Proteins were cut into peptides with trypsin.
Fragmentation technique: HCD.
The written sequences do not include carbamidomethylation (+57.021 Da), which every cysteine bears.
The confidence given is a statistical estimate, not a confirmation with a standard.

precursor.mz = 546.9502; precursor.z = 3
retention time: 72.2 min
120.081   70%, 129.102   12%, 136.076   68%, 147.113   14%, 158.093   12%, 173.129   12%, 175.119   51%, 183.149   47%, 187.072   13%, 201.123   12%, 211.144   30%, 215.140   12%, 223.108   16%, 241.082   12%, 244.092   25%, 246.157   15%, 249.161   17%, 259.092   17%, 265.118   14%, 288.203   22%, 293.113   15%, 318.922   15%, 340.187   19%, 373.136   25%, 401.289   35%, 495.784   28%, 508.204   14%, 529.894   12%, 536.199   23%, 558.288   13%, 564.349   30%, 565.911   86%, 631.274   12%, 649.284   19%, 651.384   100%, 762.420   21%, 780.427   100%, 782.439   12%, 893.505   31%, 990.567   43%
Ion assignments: y1 = 175.12, y2 = 288.20, y3 = 401.29, y4 = 564.35, y5 = 651.38, y6 = 780.43, y7 = 893.51, y8 = 990.57, y8^2 = 495.78, b3 = 244.09, b4 = 373.14, b5 = 536.20, b6 = 649.28, y1-NH3 = 158.09, y6-H2O = 762.42, b6-H2O = 631.27, a5 = 508.20, internal IP-CO = 183.15, internal GE = 187.07, internal IP = 211.14, internal EE-H2O = 241.08, internal EE = 259.09, internal EY-CO = 265.12, internal EY = 293.11, internal PLE = 340.19, immonium Y = 136.08
Peptide: GGEEYIPLESYLLR, probability 99%
Share of listed intensity explained: 72%; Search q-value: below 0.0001; Residues whose order the peaks leave open: G1-E3